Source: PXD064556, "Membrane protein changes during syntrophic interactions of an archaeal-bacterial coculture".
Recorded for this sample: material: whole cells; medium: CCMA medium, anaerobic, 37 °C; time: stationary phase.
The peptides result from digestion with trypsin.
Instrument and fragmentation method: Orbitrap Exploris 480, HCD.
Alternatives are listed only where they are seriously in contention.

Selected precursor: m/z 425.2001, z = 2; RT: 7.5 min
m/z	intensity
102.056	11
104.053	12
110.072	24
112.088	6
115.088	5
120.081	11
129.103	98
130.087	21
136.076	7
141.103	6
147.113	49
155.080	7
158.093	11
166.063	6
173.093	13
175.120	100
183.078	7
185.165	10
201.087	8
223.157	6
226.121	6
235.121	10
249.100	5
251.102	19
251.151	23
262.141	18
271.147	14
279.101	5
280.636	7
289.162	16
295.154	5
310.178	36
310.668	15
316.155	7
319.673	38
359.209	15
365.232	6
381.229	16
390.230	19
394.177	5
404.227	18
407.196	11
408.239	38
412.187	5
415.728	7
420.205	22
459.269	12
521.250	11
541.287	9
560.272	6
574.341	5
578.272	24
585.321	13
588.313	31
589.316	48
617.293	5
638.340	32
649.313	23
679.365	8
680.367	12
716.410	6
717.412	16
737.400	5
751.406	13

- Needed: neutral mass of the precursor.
  848.386 Da [(m/z − 1.00728) × 2].

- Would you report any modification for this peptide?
  No, nothing to report.

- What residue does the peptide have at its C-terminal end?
  R = arginine.

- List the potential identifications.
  {"EAAGTMGGR": "very strong"}

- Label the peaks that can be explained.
  a1 at 102.056, imm. M at 104.053, imm. R-NH3 at 112.088, y1-NH3 at 158.093, a2 at 173.093, y1 at 175.120, b2-H2O at 183.078, b2 at 201.087, y6-H2O++ at 280.636, y3 at 289.162, y7-H2O++ at 316.155, b5-H2O at 412.187, y4 at 420.205, y5 at 521.250, y6 at 578.272, y7 at 649.313

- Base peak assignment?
  mz=175.120; ion=y1; description=the last residue (R), charge 1+

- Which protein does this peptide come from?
  TPR domain protein (DVU_2070, Q72AC7, Nitratidesulfovibrio vulgaris), residues 89 to 97.

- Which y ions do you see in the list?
  y1, y3, y4, y5, y6 and y7.

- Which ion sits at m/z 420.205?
  m/z 420.205 represents y4, namely the last 4 residues (MGGR), charge 1+.